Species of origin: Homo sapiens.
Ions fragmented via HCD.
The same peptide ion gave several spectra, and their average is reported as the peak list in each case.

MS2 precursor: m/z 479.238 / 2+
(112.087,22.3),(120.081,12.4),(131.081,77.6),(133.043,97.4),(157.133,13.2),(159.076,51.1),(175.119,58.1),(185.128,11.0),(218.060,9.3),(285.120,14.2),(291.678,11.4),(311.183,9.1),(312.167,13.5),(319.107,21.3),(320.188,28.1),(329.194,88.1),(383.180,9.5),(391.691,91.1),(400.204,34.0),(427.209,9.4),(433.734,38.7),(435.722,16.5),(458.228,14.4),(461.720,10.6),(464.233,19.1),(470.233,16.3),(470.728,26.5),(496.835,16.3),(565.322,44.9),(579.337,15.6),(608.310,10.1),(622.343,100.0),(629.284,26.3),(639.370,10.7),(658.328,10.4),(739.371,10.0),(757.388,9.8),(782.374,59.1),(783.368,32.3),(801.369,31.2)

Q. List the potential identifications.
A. SAC(cam)GPRPGR
Confidence: 0.99

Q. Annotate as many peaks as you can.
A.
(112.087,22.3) immonium R-NH3,(120.081,12.4) n/a,(131.081,77.6) a2,(133.043,97.4) immonium C(cam),(157.133,13.2) n/a,(159.076,51.1) b2,(175.119,58.1) y1,(185.128,11.0) n/a,(218.060,9.3) C(cam)G internal,(285.120,14.2) n/a,(291.678,11.4) y5^2+,(311.183,9.1) y3-H2O,(312.167,13.5) y3-NH3,(319.107,21.3) b3,(320.188,28.1) y6^2+,(329.194,88.1) y3,(383.180,9.5) b8-H2O^2+,(391.691,91.1) y7-NH3^2+,(400.204,34.0) y7^2+,(427.209,9.4) y8-NH3^2+,(433.734,38.7) n/a,(435.722,16.5) y8^2+,(458.228,14.4) n/a,(461.720,10.6) n/a,(464.233,19.1) n/a,(470.233,16.3) prec-H2O^2+,(470.728,26.5) prec-NH3^2+,(496.835,16.3) n/a,(565.322,44.9) y5-NH3,(579.337,15.6) n/a,(608.310,10.1) n/a,(622.343,100.0) y6-NH3,(629.284,26.3) b6,(639.370,10.7) y6,(658.328,10.4) n/a,(739.371,10.0) n/a,(757.388,9.8) n/a,(782.374,59.1) y7-NH3,(783.368,32.3) y7-NH3 M+1,(801.369,31.2) n/a